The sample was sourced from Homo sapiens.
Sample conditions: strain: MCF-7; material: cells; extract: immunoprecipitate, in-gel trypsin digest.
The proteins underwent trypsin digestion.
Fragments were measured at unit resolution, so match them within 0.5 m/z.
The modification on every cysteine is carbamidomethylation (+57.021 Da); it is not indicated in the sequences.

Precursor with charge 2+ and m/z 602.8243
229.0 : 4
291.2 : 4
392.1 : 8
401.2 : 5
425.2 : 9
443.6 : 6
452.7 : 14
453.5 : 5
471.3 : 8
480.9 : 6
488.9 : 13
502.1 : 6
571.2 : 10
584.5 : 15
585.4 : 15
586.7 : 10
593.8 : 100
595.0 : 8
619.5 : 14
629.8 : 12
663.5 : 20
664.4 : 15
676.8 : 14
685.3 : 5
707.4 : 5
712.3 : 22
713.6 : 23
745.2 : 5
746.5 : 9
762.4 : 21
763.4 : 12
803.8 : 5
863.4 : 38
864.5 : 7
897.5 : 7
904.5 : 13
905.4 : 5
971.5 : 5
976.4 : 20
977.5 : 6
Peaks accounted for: y3 +GSK at 291.2, y4 +T at 392.1, y6 +NL at 619.5, y7 +E[Methyl] at 762.4, y8 +T at 863.4, y9 +L at 976.4, y9^2 at 488.9, b2 +LD at 229.0, b9 at 971.5, b4-H2O at 425.2, b8-NH3 at 897.5, prec-H2O^2 at 593.8, y7+i at 763.4, y8+i at 864.5, y9+i at 977.5
Sequence: LDLTE[Methyl]NLTGSK (90%)
Calculated mass: 1203.6347 Da | Bond coverage: 7 of 10 | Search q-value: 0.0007 | Source protein: Proliferation marker protein Ki-67 (MKI67, P46013) | Measured neutral mass: 1203.634 Da | Residues the ladder does not order: L1-D2, N6-L7, S10-K11